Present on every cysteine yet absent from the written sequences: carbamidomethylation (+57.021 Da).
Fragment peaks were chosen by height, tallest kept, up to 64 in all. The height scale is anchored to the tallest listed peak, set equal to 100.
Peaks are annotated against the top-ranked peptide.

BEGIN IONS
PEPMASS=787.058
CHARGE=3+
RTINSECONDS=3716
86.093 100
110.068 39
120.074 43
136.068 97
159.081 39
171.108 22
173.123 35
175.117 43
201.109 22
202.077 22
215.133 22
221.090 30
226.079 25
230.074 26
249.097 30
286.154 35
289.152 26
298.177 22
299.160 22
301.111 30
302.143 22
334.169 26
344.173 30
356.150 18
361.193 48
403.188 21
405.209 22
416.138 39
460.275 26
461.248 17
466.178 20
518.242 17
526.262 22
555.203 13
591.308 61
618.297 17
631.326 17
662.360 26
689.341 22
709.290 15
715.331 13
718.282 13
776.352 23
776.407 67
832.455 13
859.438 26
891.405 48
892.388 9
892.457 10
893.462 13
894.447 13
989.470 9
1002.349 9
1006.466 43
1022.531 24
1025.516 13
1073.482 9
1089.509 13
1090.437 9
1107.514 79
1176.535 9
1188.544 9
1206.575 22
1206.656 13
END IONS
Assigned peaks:
  175.117 y1 +R
  361.193 y2 +W
  460.275 y3 +V
  591.308 y4 +M
  662.360 y5 +A
  776.407 y6 +N
  891.405 y7 +D
  1006.466 y8 +D
  1107.514 y9 +T
  1206.575 y10 +V
  221.090 b2 +YG
  334.169 b3 +L
  405.209 b4 +A
  344.173 y2-NH3
  1089.509 y9-H2O
  1090.437 y9-NH3
  1188.544 y10-H2O
  689.341 b7-H2O
  859.438 b9-H2O
  1022.531 b10-H2O
  301.111 internal DNA
  416.138 internal DDNA
Ranked matches:
1. YGLATNSIGYLVTDDNAMVWR (prob. 99%)
Modified residues: none
Elemental formula: C105H159N27O33S
Calculated mass: 2358.1314 Da
Matched intensity: 43%
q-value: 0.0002
Order taken from the database: Y1-G2, T5-L11

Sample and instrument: Digestion enzyme: trypsin.